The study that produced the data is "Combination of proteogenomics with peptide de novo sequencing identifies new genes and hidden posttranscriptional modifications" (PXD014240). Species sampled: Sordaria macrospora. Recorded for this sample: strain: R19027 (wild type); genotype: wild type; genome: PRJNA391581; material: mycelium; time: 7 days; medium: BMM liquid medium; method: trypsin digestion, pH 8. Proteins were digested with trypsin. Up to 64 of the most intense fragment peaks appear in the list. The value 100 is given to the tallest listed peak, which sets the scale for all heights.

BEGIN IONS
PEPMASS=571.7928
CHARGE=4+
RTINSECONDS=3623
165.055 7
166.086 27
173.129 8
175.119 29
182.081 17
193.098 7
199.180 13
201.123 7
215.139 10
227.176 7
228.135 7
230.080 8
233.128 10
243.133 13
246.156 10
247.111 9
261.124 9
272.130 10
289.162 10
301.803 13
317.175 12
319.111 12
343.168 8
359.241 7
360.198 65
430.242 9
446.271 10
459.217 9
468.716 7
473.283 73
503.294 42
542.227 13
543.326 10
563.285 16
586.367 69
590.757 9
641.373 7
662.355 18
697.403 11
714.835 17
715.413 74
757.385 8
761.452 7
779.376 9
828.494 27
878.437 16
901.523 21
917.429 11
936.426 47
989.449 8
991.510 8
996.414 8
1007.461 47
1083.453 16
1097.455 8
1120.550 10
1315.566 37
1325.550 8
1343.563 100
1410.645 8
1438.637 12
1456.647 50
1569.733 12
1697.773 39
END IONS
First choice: VM(ox)TATDHSHSPYIIELLANR
How sure: firm, 99%
PTMs: oxidation on M2
Molecular formula: C99H158N28O32S
Precursor mass error: +4.5 ppm
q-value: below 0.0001
From protein: Uncharacterized protein (SMACR_05521, A0A8S8ZW50)
Protein's organism: Sordaria macrospora
Precursor neutral mass: 2283.142 Da
Order not fixed by the main ion series: V1-M2, T3-H9
Interpreted peaks: 175.119 y1; 289.162 y2; 360.198 y3; 473.283 y4; 586.367 y5; 715.413 y6; 828.494 y7; 247.111 b2; 996.414 b9; 1083.453 b10; 542.227 b10++; 590.757 b11++; 1343.563 b12; 1456.647 b13; 1569.733 b14; 343.168 y3-NH3; 697.403 y6-H2O; 1325.550 b12-H2O; 1438.637 b13-H2O; 1315.566 a12; 199.180 int. II-CO; 215.139 int. IE-CO; 227.176 int. II; 233.128 int. PY-CO; 243.133 int. IE; 261.124 int. PY